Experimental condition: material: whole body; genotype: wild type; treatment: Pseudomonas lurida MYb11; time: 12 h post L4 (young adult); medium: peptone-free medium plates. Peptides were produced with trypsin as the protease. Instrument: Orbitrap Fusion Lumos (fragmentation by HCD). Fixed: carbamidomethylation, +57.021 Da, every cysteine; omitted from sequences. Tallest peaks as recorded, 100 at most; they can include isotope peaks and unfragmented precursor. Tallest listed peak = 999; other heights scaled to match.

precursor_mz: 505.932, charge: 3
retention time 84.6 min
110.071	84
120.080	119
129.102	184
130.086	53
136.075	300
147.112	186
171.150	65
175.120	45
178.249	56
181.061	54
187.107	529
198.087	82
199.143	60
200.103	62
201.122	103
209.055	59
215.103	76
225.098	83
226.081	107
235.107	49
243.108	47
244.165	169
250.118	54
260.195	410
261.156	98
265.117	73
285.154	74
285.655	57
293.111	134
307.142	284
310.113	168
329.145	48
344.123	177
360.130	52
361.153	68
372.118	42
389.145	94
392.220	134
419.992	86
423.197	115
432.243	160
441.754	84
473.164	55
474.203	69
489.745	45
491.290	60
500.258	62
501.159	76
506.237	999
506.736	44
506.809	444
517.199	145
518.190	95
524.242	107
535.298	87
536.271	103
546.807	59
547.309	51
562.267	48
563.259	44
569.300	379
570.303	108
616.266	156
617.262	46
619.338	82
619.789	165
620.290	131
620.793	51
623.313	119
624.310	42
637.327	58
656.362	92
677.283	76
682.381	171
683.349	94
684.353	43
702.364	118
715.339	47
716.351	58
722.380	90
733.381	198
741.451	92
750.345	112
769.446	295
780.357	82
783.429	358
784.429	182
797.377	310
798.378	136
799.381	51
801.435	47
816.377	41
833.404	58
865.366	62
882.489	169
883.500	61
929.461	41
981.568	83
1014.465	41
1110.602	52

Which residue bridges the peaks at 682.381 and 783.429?
The two peaks differ by 101.048; this matches threonine (T), residue mass 101.048.

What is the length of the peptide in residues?
The peptide has 13 residues.

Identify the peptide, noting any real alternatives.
{"QNYEVVTIHGDLK": "firm"}

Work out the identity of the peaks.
{"110.071": "Imm-H", "129.102": "y1-H2O", "130.086": "y1-NH3", "136.075": "Imm-Y", "147.112": "y1", "225.098": "b2-H2O", "226.081": "b2-NH3", "243.108": "b2", "260.195": "y2", "285.154": "y5(2+)", "285.655": "y5(2+) iso1", "310.113": "internal HGD", "389.145": "b3-NH3", "392.220": "y7(2+)", "423.197": "internal IHGD", "432.243": "y4", "441.754": "y8(2+)", "491.290": "y9(2+)", "500.258": "parent-NH3(3+)", "517.199": "b4-H2O", "518.190": "b4-NH3", "546.807": "y10-H2O(2+)", "547.309": "y10-H2O(2+) iso1", "569.300": "y5", "570.303": "y5 iso1", "616.266": "b5-H2O", "619.789": "b11-H2O(2+)", "620.290": "b11-H2O(2+) iso1", "620.793": "b11-H2O(2+) iso2", "682.381": "y6", "715.339": "b6-H2O", "783.429": "y7", "784.429": "y7 iso1", "816.377": "b7-H2O", "929.461": "b8-H2O", "981.568": "y9", "1110.602": "y10"}

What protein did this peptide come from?
ATP-dependent RNA helicase laf-1 (laf-1, D0PV95), residues 515 to 527.

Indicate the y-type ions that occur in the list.
y1, y2, y4, y5, y6, y7, y8, y9 and y10.

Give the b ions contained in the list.
b2.